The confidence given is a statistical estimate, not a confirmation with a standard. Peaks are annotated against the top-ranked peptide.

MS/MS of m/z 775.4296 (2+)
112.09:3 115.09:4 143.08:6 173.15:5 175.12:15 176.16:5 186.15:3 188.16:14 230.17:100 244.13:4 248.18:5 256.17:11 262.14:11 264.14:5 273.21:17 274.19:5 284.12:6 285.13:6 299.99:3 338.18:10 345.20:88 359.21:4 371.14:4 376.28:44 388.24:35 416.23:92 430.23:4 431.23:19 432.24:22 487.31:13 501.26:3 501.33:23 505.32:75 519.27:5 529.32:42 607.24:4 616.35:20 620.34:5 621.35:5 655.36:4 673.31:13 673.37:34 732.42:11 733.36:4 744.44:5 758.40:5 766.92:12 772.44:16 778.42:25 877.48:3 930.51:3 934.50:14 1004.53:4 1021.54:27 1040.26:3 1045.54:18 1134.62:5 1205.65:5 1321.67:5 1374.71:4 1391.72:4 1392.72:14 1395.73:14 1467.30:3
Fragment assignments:
  230.17 tag ion
  244.13 int. SGV
  345.20 b1
  376.28 y1
  388.24 a2
  416.23 b2
  487.31 y2-H2O
  501.33 a3
  505.32 y2
  529.32 b3
  616.35 b4
  620.34 y3
  655.36 b5-H2O
  673.37 b5
  744.44 a6
  772.44 b6
  778.42 y5
  877.48 y6
  930.51 b8
  934.50 y7
  1021.54 y8
  1045.54 b9
  1134.62 y9
  1205.65 y10
Candidate: [+229.1629]-DAISGVGTDEK[+229.1629]
How sure: 0.99
PTMs: a TMT 6/10/11-plex tag on the N-terminus and a TMT 6/10/11-plex tag on K11 | Formula: C60[13C]8H114N14[15N]2O24 | Precursor mass error: +2.9 ppm | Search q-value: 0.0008 | Order not shown by the fragments: G7-T8

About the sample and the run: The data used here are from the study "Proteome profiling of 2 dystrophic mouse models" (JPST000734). The biological source of the sample is Mus musculus. The peptides result from digestion with trypsin. Fragment spectra were generated by HCD and measured on Q Exactive.